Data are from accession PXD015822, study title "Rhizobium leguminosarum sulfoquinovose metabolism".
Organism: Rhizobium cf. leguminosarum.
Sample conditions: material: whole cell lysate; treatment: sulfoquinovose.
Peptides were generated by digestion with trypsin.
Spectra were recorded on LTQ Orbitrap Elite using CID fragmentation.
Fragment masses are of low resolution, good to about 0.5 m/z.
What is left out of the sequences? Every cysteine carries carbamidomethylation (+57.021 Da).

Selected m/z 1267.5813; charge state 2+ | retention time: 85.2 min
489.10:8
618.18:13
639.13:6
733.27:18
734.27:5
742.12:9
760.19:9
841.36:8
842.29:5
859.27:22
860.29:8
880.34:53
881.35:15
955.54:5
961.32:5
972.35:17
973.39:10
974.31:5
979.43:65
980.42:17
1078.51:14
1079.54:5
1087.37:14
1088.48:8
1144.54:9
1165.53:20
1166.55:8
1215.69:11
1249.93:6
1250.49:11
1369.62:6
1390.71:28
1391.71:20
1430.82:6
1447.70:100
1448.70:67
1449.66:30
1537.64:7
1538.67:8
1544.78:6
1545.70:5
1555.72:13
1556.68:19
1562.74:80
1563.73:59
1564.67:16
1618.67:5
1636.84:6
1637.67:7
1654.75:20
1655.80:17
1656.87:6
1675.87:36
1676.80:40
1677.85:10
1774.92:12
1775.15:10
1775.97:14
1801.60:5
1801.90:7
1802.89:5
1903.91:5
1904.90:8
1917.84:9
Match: GEEVTDEVIDGPQSVVFDEAENR
Confidence: 99%
PTMs: none
Formula: C106H164N28O44
Matched intensity: 83%
Bond coverage: 13 of 22
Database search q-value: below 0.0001
Stretches of unproven order: G1-D6, P12-Q13, A20-R23
Explained peaks:
1447.70: y13
1562.74: y14
1448.70: y13+i
979.43: y8
1563.73: y14+i
880.34: y7
1676.80: y15+i
1675.87: y15
1390.71: y12
859.27: b8
1391.71: y12+i
1654.75: b16
1165.53: y10
733.27: y6
1655.80: b16+i
980.42: y8+i
972.35: b9
881.35: y7+i
1087.37: b10
1078.51: y9
618.18: y5
1555.72: b15
1774.92: y16
973.39: b9+i
1144.54: b11
760.19: b7
742.12: b7-18
860.29: b8+i
1088.48: b10+i
1538.67: b15-17
1166.55: y10+i
841.36: b8-18
489.10: y4
1537.64: b15-18
1637.67: b16-17
1801.90: b17
1369.62: b13
1544.78: y14-18
1636.84: b16-18
734.27: y6+i
1802.89: b17+i
961.32: y8-18
1079.54: y9+i
1903.91: y17